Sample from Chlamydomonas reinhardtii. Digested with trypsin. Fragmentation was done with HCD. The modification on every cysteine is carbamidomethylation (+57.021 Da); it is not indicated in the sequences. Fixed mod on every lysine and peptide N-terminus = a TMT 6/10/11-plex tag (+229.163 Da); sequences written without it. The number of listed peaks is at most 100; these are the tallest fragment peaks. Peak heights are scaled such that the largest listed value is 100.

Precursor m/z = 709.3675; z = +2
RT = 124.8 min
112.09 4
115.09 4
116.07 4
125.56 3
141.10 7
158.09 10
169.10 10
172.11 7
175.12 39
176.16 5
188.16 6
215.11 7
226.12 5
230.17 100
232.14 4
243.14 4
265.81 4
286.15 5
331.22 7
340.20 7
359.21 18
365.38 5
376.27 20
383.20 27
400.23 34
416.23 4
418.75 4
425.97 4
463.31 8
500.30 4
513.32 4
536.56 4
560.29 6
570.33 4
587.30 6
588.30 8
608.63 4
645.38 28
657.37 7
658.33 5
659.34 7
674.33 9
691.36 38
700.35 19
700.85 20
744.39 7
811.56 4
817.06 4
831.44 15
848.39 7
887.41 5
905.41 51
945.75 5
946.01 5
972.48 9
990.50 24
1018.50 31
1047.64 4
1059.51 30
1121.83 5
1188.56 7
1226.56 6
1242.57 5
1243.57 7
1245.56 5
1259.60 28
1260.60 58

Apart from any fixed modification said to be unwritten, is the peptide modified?
None.

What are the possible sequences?
ESNNSSGIPAGR [near certain, 99%]

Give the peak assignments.
112.09 is Imm-R-NH3, 141.10 is internal-PA-CO, 158.09 is y1-NH3+, 169.10 is internal-PA, 175.12 is y1+, 215.11 is y2-NH3+, 226.12 is internal-PAG, 230.17 is tag ion, 232.14 is y2+, 286.15 is y3-NH3+, 331.22 is a1+, 359.21 is b1+, 383.20 is y4-NH3+, 400.23 is y4+, 513.32 is y5+, 560.29 is b3+, 570.33 is y6+, 657.37 is y7+, 674.33 is b4+, 700.35 is prec-H2O++, 700.85 is prec-NH3++, 744.39 is y8+, 848.39 is b6+, 887.41 is b7-H2O+, 905.41 is b7+, 972.48 is y10+, 990.50 is a8+, 1018.50 is b8+, 1059.51 is y11+

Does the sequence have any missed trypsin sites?
Missed sites: 0.

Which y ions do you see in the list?
y1, y2, y4, y5, y6, y7, y8, y10 and y11.

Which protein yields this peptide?
Uncharacterized protein (CHLRE_06g275250v5, A0A2K3DNL9), residues 509 to 520.